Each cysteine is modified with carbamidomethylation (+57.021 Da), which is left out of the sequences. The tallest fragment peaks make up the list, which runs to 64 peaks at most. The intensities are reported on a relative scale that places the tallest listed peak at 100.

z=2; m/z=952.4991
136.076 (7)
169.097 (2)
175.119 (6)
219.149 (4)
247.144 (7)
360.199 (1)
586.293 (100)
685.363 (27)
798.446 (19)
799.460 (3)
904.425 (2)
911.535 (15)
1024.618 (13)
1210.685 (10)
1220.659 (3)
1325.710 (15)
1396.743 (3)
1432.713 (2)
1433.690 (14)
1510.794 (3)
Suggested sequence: VFFNADGELLLVPEQGR [99%]
Elemental formula: C87H134N22O26
Calculated mass: 1902.9840 Da
Mass error: -0.2 ppm
Intensity explained: 88%
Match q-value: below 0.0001
What each peak is: y1 175.119; a2 219.149; b2 247.144; y3 360.199; y5 586.293; y6 685.363; y7 798.446; y8 911.535; y9 1024.618; y11 1210.685; y12 1325.710; y13 1396.743; y14 1510.794

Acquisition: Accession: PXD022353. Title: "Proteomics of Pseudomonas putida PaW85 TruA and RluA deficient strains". Species of origin: Pseudomonas putida KT2440. Sample details: strain: PaW85 (KT2440 isogenic); material: whole cells; genotype: rluA deletion; medium: M9 glucose + casamino acids; time: mid-log phase. Enzyme used for proteolysis: trypsin. The data come from LTQ Orbitrap XL.